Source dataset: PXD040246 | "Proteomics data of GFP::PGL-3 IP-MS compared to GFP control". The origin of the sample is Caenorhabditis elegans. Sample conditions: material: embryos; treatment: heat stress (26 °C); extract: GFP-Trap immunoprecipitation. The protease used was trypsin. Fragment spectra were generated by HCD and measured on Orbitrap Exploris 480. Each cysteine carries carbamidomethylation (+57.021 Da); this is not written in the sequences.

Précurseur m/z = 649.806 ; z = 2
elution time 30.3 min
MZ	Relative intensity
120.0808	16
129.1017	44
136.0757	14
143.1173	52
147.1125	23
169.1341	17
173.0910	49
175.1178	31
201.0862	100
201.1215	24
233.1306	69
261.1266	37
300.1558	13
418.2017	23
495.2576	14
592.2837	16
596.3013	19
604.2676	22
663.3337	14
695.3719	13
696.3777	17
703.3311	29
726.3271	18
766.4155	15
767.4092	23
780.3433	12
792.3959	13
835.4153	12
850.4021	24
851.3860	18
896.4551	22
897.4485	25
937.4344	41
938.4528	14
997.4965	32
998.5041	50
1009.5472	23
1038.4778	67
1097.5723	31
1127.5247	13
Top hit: M[Oxidation]LTSFVADNER
Confidence in the match: secure
PTMs: oxidation on M1
Chemical formula: C54H87N15O20S
Calculated monoisotopic mass: 1297.5973 Da
Bonds covered: 7 of 10
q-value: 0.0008
From protein: Nulp1-pending protein (CELE_K07A12.1, P90919)
Taxon: Caenorhabditis elegans
Residues the ladder does not order: M1-L2, A7-D8, N9-E10
Fragment assignments: y_1 at 175.1178, y_3 at 418.2017, y_5 at 604.2676, y_6 at 703.3311, y_7 at 850.4021, y_8 at 937.4344, y_9 at 1038.4778, b_2 at 261.1266, a_2 at 233.1306, F immonium at 120.0808